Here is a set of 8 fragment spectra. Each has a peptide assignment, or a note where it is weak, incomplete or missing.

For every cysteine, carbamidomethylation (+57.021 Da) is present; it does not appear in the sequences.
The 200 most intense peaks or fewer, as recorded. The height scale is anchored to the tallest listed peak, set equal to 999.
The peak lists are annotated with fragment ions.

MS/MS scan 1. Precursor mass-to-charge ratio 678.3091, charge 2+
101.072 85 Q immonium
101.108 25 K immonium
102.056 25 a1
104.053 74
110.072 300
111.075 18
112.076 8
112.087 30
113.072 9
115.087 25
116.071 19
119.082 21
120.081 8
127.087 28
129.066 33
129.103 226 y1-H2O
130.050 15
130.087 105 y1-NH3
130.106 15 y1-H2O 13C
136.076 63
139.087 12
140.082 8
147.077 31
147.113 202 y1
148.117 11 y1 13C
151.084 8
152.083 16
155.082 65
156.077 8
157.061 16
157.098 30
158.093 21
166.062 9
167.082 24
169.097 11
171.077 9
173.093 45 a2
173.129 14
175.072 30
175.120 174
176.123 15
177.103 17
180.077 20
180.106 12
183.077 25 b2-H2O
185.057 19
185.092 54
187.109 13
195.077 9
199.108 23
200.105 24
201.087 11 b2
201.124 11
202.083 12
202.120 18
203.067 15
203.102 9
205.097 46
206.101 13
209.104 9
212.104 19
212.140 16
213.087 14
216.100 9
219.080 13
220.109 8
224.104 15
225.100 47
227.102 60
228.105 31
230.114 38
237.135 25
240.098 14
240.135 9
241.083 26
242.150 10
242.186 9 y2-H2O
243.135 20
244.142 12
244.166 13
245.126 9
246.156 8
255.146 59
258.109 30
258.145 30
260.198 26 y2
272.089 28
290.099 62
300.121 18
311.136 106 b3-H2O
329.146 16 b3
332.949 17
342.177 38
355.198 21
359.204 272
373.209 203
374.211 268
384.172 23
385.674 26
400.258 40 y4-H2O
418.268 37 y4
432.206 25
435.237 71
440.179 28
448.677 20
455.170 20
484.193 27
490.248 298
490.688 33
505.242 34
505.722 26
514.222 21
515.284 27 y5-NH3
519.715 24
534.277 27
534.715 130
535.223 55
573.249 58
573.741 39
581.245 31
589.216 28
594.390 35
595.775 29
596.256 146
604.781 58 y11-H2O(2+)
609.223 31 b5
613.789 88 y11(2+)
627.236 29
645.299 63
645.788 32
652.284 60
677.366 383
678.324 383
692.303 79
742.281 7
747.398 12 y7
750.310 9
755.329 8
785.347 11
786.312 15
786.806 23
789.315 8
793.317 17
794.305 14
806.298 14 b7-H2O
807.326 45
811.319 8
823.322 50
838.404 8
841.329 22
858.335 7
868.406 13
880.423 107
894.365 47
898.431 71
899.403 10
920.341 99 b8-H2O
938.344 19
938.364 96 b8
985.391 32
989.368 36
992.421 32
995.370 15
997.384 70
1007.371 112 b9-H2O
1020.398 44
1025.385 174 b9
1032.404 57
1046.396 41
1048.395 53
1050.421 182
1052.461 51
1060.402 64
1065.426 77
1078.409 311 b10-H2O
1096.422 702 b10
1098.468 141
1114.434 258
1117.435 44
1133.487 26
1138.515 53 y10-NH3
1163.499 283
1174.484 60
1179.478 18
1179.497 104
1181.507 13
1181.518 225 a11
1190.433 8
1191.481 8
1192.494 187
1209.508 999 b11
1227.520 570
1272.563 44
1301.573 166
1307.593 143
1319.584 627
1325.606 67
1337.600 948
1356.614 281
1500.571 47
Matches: {"EAQELSQNSAIK with a calcium ion in place of two protons (+37.947 Da) (unlocalised)": "90%"}

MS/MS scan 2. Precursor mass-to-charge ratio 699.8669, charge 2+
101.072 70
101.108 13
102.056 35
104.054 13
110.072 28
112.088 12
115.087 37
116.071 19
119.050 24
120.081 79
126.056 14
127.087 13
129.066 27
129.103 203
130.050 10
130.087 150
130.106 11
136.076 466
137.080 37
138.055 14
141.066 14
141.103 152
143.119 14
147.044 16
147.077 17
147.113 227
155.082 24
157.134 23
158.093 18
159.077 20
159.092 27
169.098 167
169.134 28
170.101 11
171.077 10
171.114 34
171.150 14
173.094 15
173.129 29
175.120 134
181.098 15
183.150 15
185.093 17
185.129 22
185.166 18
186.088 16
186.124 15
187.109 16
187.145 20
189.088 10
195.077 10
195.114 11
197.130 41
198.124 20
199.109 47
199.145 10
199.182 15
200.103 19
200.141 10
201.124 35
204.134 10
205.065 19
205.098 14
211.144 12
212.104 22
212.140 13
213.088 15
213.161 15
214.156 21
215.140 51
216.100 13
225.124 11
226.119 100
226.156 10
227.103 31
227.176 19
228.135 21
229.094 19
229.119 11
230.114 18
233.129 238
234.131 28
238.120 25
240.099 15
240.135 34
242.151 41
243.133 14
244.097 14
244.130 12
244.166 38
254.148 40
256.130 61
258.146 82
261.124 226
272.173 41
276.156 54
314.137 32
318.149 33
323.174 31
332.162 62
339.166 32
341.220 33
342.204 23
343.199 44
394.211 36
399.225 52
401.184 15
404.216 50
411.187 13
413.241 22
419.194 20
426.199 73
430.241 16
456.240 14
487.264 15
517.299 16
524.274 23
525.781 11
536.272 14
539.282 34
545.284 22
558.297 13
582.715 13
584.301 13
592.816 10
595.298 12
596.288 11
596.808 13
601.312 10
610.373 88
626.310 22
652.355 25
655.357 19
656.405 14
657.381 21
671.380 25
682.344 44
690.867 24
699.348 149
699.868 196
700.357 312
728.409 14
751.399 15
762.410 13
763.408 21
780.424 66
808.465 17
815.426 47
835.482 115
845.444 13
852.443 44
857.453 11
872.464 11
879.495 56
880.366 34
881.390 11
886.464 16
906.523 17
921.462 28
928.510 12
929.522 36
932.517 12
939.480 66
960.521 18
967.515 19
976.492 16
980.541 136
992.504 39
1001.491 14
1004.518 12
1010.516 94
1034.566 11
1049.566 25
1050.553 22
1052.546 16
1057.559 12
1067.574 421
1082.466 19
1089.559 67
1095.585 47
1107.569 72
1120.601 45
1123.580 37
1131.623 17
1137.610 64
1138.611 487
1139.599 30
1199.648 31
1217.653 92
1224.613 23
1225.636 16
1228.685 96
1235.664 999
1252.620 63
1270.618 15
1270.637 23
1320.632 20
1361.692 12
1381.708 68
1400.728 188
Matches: none found

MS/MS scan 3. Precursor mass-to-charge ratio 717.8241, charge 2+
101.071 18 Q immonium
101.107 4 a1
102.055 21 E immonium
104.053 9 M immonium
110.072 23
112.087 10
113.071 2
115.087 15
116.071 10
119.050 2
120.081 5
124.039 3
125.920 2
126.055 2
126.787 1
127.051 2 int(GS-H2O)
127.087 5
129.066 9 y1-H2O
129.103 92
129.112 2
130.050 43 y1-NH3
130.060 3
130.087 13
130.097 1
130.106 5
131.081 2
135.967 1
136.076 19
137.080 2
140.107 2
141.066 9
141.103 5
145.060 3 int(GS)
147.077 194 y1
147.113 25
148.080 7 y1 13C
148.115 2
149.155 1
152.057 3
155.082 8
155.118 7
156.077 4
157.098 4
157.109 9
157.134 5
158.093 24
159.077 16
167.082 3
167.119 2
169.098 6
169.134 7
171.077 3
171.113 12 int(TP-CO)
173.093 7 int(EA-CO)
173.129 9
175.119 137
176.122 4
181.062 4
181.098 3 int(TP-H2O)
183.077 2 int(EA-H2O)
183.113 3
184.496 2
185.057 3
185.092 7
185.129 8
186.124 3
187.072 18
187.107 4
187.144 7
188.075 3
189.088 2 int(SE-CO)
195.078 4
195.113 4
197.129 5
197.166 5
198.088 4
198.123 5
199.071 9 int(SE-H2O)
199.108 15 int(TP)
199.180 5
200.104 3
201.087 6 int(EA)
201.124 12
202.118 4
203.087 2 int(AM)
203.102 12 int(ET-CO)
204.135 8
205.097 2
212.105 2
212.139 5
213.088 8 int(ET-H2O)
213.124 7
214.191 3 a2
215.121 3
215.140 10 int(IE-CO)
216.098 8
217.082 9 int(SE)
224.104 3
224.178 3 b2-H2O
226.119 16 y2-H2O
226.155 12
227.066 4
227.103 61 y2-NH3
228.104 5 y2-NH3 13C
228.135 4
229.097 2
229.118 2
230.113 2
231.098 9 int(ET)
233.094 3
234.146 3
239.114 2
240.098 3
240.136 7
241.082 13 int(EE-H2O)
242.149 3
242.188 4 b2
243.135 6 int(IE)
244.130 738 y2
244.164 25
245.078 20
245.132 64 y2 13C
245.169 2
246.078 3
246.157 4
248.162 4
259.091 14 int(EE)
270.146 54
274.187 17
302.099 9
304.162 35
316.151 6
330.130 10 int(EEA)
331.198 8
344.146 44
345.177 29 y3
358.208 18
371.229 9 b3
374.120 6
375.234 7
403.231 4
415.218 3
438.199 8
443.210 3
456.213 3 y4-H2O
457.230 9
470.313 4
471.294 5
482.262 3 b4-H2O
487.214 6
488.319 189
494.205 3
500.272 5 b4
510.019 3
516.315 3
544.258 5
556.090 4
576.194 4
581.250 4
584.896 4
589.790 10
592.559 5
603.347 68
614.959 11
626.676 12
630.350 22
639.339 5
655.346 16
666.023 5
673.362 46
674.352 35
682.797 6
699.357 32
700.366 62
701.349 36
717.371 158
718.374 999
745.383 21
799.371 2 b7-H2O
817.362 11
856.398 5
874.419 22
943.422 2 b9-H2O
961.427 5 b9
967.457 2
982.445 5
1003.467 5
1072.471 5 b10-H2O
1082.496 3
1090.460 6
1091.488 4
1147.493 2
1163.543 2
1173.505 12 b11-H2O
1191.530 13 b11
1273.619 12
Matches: {"KIEEAMDGSETPQ": "75%"}

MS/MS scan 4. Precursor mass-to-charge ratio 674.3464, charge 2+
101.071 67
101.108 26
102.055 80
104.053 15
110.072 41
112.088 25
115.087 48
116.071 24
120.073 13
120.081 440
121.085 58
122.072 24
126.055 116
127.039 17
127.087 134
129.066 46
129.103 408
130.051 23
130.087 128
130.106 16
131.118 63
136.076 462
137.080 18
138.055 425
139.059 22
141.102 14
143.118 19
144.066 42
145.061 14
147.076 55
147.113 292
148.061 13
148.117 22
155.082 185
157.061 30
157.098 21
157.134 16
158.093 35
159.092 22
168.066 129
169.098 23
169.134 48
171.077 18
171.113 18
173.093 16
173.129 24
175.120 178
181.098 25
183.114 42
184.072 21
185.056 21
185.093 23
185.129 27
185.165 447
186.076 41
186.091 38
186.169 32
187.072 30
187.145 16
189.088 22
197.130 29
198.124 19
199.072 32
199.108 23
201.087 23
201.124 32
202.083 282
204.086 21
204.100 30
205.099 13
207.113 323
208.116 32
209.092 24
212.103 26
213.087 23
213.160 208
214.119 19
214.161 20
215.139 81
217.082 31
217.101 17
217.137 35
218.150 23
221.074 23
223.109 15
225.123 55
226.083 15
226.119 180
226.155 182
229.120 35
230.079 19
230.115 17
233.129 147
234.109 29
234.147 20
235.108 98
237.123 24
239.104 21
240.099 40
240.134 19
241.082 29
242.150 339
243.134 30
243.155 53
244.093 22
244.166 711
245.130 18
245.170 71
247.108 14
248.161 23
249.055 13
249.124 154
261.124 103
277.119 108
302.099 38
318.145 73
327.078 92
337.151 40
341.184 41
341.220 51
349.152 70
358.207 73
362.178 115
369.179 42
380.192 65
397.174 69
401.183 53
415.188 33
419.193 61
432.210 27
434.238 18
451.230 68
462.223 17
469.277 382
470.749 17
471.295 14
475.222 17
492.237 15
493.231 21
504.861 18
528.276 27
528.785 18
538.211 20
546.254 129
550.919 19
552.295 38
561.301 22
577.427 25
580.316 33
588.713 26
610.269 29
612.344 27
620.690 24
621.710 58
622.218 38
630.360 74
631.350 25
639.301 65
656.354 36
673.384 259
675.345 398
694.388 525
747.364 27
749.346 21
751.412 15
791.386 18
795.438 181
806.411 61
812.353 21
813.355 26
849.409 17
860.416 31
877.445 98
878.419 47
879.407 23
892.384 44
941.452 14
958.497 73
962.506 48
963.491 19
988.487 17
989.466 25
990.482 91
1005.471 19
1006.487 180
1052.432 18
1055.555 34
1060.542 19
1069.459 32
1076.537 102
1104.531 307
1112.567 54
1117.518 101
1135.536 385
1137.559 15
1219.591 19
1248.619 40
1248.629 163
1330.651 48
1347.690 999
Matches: no peptide assigned

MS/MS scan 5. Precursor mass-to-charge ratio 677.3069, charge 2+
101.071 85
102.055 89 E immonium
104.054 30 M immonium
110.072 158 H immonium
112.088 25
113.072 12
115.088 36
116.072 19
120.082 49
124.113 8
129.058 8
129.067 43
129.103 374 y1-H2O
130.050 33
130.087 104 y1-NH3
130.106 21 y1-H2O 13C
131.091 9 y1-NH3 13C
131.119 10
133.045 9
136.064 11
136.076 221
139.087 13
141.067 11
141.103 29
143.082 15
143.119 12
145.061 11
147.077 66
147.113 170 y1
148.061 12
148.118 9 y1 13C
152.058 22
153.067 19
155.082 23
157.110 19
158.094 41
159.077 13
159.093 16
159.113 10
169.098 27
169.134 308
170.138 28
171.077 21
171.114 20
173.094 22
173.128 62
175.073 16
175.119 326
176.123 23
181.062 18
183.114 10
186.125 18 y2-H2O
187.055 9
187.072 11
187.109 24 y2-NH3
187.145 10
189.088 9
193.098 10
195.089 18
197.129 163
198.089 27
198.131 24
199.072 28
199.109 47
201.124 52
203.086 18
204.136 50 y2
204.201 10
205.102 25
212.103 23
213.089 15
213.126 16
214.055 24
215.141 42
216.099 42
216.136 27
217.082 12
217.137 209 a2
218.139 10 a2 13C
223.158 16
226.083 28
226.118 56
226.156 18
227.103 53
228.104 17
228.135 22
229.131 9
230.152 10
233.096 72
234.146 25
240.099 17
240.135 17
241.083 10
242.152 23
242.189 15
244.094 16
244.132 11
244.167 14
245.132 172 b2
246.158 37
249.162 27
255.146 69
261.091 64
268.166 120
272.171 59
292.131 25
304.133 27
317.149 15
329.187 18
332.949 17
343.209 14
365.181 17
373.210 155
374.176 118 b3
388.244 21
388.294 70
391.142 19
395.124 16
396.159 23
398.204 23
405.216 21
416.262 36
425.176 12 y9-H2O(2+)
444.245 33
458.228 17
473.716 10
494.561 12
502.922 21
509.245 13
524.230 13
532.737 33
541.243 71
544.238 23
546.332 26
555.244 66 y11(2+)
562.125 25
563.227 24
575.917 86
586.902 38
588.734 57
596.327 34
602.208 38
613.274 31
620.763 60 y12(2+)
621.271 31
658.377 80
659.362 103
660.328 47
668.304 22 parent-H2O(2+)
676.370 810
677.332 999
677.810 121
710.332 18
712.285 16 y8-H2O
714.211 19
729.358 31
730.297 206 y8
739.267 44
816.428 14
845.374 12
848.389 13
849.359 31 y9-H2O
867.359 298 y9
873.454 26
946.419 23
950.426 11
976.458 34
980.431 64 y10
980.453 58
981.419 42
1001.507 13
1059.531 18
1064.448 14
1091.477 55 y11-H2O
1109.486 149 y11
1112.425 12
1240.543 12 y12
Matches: {"LMELHGEGSSSGK plus a sodium ion in place of a proton (+21.982 Da), site not determined": "90%"}

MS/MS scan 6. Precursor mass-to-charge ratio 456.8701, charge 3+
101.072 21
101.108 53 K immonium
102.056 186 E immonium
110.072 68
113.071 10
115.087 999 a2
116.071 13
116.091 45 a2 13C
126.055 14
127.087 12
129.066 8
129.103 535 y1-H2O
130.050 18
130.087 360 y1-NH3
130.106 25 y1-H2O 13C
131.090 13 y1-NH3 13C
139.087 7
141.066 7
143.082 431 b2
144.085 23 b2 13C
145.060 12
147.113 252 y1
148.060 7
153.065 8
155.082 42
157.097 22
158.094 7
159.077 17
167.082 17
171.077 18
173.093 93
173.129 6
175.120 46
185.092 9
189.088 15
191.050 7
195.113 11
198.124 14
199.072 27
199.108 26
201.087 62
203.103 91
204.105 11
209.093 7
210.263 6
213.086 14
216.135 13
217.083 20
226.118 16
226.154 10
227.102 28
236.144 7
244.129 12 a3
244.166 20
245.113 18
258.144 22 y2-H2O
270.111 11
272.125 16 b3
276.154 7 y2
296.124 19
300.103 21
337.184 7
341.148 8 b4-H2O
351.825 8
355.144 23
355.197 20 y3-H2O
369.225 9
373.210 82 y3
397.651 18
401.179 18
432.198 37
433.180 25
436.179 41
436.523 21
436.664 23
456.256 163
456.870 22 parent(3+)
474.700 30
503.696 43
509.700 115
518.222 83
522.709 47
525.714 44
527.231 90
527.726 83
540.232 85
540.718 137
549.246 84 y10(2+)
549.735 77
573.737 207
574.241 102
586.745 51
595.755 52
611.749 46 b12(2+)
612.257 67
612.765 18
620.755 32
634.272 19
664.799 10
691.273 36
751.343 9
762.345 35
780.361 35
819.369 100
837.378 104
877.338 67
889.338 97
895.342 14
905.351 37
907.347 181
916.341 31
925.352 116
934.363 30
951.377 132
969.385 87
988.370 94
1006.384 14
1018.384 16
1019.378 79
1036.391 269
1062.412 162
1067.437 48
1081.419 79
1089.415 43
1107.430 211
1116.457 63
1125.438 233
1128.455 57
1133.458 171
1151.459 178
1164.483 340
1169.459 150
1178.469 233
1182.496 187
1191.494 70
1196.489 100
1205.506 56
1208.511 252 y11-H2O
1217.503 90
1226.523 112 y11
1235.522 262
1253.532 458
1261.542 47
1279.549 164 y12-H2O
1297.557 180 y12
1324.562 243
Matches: {"AAESETPGKSPEK + a calcium ion in place of two protons (+37.947 Da) (site open)": "40%"}

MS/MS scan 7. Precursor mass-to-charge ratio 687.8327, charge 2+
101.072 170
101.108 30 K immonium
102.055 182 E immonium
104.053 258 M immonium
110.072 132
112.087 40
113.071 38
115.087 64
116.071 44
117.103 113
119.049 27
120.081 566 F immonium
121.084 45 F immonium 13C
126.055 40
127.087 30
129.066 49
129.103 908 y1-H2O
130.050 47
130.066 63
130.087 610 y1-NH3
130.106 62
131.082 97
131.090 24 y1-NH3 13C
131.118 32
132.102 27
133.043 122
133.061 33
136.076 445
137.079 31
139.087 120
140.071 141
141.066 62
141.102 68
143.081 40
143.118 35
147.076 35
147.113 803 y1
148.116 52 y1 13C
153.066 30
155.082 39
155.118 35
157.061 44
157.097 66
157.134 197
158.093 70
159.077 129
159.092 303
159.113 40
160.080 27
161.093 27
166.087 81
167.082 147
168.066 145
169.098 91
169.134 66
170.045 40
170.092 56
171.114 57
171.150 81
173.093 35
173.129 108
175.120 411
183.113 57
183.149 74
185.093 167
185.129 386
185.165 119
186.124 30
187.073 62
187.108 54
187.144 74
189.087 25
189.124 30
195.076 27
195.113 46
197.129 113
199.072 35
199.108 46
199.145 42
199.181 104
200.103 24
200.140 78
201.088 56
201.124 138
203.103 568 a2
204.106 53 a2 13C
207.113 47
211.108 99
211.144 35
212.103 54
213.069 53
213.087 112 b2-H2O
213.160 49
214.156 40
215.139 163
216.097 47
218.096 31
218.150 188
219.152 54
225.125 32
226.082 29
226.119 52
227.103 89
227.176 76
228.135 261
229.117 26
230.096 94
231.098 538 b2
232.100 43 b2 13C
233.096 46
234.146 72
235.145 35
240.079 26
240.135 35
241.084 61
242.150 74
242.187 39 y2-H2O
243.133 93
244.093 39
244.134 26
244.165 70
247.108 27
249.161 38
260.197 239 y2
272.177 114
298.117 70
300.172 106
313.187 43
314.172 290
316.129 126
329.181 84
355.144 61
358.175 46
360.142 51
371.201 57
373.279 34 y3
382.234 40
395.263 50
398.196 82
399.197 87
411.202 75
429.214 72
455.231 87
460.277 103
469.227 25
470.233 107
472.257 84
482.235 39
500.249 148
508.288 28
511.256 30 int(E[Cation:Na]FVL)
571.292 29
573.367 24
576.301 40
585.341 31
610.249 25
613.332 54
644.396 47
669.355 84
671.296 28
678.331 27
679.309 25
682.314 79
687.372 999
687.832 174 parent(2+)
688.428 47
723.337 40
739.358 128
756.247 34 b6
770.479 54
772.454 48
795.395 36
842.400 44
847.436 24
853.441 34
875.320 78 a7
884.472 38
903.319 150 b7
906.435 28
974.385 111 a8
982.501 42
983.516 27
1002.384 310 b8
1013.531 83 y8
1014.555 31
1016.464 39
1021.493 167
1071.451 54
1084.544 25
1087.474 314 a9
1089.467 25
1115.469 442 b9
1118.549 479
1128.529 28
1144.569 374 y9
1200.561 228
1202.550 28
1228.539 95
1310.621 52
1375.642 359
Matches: {"TEMENEFVLIK and a sodium ion in place of a proton (+21.982 Da), position not fixed by the fragments": "90%"}

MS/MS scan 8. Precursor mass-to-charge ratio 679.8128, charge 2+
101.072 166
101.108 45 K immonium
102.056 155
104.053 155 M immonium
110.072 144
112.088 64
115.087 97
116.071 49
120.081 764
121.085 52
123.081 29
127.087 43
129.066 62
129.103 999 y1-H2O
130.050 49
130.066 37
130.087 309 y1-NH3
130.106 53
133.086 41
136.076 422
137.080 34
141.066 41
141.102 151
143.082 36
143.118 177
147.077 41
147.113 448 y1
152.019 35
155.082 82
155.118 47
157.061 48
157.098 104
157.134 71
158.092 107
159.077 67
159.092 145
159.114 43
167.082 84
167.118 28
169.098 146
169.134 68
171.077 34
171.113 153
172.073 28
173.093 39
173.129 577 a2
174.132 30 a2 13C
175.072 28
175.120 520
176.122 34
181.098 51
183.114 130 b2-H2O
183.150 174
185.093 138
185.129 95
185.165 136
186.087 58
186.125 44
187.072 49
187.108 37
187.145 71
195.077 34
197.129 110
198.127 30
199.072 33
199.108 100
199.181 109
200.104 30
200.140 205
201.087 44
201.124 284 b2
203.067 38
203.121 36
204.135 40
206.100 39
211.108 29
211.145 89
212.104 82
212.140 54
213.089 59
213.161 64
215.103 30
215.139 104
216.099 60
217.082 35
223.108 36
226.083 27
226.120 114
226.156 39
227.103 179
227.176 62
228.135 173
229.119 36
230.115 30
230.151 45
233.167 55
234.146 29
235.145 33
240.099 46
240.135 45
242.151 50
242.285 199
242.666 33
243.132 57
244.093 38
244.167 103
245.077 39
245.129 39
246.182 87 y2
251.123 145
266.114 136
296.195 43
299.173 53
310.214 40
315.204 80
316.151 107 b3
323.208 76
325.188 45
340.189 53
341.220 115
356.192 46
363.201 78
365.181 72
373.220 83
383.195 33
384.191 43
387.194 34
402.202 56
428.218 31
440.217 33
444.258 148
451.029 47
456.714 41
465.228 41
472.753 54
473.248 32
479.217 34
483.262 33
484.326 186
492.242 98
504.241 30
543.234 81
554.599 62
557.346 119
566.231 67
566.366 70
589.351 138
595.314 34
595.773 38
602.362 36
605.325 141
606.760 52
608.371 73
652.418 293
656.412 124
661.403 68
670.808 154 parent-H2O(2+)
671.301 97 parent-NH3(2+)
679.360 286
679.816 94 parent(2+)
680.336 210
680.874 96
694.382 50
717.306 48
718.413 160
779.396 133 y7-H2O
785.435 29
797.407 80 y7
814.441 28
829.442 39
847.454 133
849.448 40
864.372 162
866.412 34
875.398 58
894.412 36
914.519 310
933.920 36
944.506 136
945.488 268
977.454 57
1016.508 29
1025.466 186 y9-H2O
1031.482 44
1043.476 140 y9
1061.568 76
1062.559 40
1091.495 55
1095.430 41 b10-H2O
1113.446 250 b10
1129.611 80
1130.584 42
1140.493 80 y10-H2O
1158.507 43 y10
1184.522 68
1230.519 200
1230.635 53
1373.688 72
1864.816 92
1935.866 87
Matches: {"SLDMDSIIAEVK plus a calcium ion in place of two protons (+37.947 Da), site not determined": "40%"}

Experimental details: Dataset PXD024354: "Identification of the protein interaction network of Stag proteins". This one is from Homo sapiens. Digestion enzyme: trypsin. Spectra from Q Exactive. Fragment m/z values are singly charged equivalents where a charge could be assigned, and as recorded otherwise.